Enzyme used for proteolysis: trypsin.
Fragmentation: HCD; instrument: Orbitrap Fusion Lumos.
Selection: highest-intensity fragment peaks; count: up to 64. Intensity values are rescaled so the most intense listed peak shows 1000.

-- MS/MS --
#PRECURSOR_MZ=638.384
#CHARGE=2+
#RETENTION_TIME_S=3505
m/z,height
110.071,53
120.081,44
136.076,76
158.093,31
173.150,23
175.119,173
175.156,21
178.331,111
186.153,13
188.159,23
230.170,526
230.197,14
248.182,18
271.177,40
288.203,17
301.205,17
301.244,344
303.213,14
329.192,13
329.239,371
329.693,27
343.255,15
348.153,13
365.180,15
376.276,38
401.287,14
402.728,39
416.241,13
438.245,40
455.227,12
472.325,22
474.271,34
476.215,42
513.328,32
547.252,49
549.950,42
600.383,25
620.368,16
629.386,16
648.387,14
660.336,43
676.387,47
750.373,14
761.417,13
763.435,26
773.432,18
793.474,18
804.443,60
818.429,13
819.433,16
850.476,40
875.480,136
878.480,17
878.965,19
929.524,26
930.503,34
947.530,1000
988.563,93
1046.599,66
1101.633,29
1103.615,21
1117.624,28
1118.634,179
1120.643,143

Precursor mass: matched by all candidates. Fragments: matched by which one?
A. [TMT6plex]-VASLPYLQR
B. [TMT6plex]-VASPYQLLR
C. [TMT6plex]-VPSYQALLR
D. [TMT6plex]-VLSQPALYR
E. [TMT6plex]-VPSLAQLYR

[TMT6plex]-VPSYQALLR, option C.

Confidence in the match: 99%
Assigned peaks: Y immonium 136.076; y1-NH3 158.093; y1 175.119; cleaved tag 230.170; y2-NH3 271.177; y2 288.203; a1 301.244; b1 329.239; int PSY 348.153; y3 401.287; y4 472.325; y8^2+ 474.271; int PSYQ 476.215; b3 513.328; int PSYQA 547.252; y5 600.383; precursor-H2O^2+ 629.386; a4 648.387; int PSYQAL 660.336; b4 676.387; b5 804.443; y7 850.476; b6 875.480; y8-H2O 929.524; y8-NH3 930.503; y8 947.530; b7 988.563